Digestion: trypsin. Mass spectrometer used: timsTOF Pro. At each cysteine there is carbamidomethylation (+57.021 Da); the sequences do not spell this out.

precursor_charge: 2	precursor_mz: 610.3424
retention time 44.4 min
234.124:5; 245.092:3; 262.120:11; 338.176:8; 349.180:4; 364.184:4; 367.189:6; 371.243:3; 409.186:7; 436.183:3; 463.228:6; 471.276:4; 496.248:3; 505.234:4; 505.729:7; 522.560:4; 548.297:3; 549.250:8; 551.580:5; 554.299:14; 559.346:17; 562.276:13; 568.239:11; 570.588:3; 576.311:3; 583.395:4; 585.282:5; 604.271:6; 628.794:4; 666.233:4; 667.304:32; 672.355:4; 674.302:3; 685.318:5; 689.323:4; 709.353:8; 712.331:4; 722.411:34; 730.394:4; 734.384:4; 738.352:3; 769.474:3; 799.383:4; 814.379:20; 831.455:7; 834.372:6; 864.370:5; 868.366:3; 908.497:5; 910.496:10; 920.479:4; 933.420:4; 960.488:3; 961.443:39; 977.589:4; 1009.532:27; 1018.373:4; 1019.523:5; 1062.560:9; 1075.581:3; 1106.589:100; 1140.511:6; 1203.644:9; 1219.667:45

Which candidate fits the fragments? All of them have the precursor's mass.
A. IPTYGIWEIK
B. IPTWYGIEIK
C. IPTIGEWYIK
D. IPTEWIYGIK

B, i.e. IPTWYGIEIK. The b and y ion matches total 5 for A, 7 for B, 4 for C and 4 for D.

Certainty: 0.99
Annotation: 559.35 is y5, 722.41 is y6, 831.46 is b7, 908.50 is y7, 960.49 is b8, 1009.53 is y8, 1106.59 is y9